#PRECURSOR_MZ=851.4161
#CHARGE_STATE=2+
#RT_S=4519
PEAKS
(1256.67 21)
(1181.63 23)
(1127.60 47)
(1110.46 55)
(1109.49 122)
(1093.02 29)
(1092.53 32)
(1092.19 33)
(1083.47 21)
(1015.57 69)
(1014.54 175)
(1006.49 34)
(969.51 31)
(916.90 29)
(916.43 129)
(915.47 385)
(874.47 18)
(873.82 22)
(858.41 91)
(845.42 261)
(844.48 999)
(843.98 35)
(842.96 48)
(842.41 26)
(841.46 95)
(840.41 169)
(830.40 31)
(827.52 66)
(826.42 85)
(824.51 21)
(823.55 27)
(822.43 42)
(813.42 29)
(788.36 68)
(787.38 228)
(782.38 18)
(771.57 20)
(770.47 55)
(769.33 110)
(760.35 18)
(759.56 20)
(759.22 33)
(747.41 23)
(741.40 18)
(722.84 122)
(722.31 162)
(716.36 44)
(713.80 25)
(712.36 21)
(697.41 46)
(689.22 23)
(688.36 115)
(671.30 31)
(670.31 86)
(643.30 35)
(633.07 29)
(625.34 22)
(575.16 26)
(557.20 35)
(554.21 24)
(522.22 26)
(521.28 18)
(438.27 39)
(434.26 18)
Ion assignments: y7 = 844.48, y8 = 915.47, y7 isotope = 845.42, b7 = 787.38, y9 = 1014.54, b8-H2O = 840.41, y8 isotope = 916.43, b6 = 688.36, b7-H2O = 769.33, b8-H2O isotope = 841.46, b8 = 858.41, b6-H2O = 670.31, y7-H2O = 826.42, y9 isotope = 1015.57, b7 isotope = 788.36, y10 = 1127.60, b5-H2O = 557.20, a8 = 830.40, b5 = 575.16, b11 = 1181.63, y6 = 747.41, b6 isotope = 689.22, y11 = 1256.67, y4 = 521.28, y3 = 434.26
Suggested sequence: SQTEEIVAPPESTWK
ID confidence: confident
Alternatives: none close
Mods: none | Elemental formula: C75H116N18O27 | Calculated mass: 1700.8257 Da | Share of listed intensity explained: 69% | Backbone bonds with an ion: 8 of 14 | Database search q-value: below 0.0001 | Protein: Uncharacterized protein (AB1Y20_002560, A0AB34JB72) | Location: 204-218 | Order taken from the database: S1-E4, P10-E11, T13-K15

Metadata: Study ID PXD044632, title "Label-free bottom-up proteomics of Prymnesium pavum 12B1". The biological material was derived from Prymnesium parvum. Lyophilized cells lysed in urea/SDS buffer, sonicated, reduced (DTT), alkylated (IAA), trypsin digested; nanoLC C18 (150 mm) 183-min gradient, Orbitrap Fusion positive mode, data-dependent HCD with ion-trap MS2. Sample details: strain: 12B1; material: lyophilized cell pellet; extract: tryptic peptides (urea/SDS lysate). Peptides were produced with trypsin as the protease. The mass spectrometer used was Orbitrap Fusion, with CID as the fragmentation method. MS2 resolution: low (0.5 m/z tolerance).